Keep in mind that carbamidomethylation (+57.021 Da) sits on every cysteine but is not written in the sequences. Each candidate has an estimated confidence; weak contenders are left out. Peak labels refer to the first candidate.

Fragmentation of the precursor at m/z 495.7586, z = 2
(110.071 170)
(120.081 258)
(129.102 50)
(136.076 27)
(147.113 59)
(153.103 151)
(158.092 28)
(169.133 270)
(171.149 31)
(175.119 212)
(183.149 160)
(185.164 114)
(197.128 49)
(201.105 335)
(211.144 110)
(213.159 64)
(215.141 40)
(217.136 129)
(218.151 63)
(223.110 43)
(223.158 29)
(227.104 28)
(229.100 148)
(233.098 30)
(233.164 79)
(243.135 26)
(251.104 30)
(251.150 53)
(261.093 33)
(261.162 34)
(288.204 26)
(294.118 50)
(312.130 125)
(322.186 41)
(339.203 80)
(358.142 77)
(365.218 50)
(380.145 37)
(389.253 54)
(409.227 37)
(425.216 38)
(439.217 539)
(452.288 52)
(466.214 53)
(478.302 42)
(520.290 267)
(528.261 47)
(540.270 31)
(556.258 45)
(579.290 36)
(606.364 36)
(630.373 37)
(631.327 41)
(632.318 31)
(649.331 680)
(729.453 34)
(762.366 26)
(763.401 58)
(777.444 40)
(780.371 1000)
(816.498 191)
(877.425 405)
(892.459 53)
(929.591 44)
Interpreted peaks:
175.12,y1 +R
288.20,y2 +I
389.25,y3 +T
520.29,y4 +M
649.33,y5 +E
780.37,y6 +M
877.43,y7 +P
439.22,y7++
211.14,b2 +LP
158.09,y1-NH3
631.33,y5-H2O
762.37,y6-H2O
183.15,a2
201.11,internal-PM-CO
229.10,internal-PM
358.14,internal-PME
Sequences that fit:
  LPMEMTIR (confident)
Formula: C42H75N11O12S2
Calculated monoisotopic mass: 989.5038 Da
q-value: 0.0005
Measured neutral mass: 989.503 Da
Probable second peptide in the scan: LMSSHLPIQLFAK, 3+, precursor 495.61. Ions: y1 147.11, y2 218.15, y3 365.22, y4 478.30, b5 556.26, y5 606.36, y7 816.50

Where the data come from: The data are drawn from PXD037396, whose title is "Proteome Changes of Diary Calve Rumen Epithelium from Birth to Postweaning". Sample: Bos taurus. Sample details: strain: Holstein; material: rumen epithelium. The sample was digested using trypsin. MS instrument: Q Exactive HF | fragmentation: HCD.